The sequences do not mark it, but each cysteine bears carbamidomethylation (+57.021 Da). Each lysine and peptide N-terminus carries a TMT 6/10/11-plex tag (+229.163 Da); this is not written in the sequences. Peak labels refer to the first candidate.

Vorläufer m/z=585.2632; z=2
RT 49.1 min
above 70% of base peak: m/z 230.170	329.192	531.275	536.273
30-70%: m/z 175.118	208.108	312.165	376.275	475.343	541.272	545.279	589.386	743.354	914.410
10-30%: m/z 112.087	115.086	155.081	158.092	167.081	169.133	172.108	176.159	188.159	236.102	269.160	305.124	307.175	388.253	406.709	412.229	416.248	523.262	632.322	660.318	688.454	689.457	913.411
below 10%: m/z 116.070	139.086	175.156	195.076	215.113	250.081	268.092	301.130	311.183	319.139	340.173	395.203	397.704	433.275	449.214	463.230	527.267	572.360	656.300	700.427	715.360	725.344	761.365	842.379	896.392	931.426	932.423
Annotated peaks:
imm R-17: 112.087
int PG: 155.081
y1-17: 158.092
y1: 175.118
y2-17: 215.113
cleaved tag: 230.170
y3-18: 311.183
y3-17: 312.165
y3: 329.192
a1: 388.253
y4-98: 412.229
b1: 416.248
b2: 531.275
precursor-98(2+): 536.273
y5-98: 541.272
a3: 632.322
y6-98: 656.300
b3: 660.318
b4-98: 743.354
Best match: WDET(ph)PGR
Probability correct: 99%
Chemical formula: C45[13C]4H74N12[15N]O18P
Error: +0.1 ppm
Intensity explained: 52%
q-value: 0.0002
Source protein: Splicing factor 3B subunit 1 (SF3B1, O75533)
Protein positions: 232-238
Taxon: Homo sapiens
Order not fixed by the main ion series: P5-G6

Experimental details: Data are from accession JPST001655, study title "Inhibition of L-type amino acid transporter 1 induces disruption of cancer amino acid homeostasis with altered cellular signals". Sampled organism(s): Homo sapiens. Phosphoproteomics of three human biliary tract cancer cell lines treated briefly with the LAT1 inhibitor JPH203 versus untreated controls. Cells were treated for 15 or 30 minutes to find immediate phosphorylation signaling changes. Sample conditions: material: biliary tract cancer cells; strain: KKU-100; time: 30 min; extract: Fe(III)-IMAC phosphopeptide enrichment. Peptides were produced with trypsin as the protease. Instrument = Q Exactive.